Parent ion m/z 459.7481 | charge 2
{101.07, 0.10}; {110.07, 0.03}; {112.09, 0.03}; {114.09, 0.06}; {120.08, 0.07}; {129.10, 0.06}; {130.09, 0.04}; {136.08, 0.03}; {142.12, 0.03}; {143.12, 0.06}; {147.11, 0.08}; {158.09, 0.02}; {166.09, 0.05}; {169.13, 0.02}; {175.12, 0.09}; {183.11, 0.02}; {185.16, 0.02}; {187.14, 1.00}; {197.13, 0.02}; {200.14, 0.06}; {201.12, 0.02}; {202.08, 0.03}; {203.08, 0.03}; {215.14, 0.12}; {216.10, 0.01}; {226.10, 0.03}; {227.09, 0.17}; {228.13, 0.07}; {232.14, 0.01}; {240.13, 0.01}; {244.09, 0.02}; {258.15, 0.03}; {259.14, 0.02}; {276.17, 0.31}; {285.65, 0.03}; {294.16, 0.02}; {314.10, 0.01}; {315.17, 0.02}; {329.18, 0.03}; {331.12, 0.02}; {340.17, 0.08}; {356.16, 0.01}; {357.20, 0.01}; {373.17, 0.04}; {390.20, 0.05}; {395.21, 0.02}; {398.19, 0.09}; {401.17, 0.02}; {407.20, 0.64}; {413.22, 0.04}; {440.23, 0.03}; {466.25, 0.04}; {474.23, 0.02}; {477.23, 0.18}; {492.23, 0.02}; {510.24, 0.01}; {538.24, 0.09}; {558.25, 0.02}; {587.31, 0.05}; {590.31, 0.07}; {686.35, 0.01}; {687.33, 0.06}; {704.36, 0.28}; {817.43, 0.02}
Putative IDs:
- TLNLSNEK (prob. 99%)
Modifications: none; Formula: C38H67N11O15; Monoisotopic mass: 917.4818 Da; Error: -0.2 ppm; Bond coverage: 6 of 7; Measured neutral mass: 917.482 Da; Residues the ladder does not order: N6-E7
What each peak is: y1 +K = 147.11 | y3 +NE = 390.20 | y4 +S = 477.23 | y5 +L = 590.31 | y6 +N = 704.36 | y7 +L = 817.43 | b2 +TL = 215.14 | b3 +N = 329.18 | y1-H2O = 129.10 | y1-NH3 = 130.09 | y2-H2O = 258.15 | y3-NH3 = 373.17 | y6-H2O = 686.35 | y6-NH3 = 687.33 | b2-H2O = 197.13 | a2 = 187.14 | internal-LS-H2O = 183.11 | internal-LN-CO = 200.14 | internal-LS = 201.12 | internal-SN = 202.08 | internal-NE-CO = 216.10 | internal-LN = 228.13 | internal-NE = 244.09 | internal-NLS = 315.17 | internal-SNE = 331.12

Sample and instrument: Protein cleavage by trypsin. The instrument in this experiment was Q Exactive HF; ions were fragmented by HCD.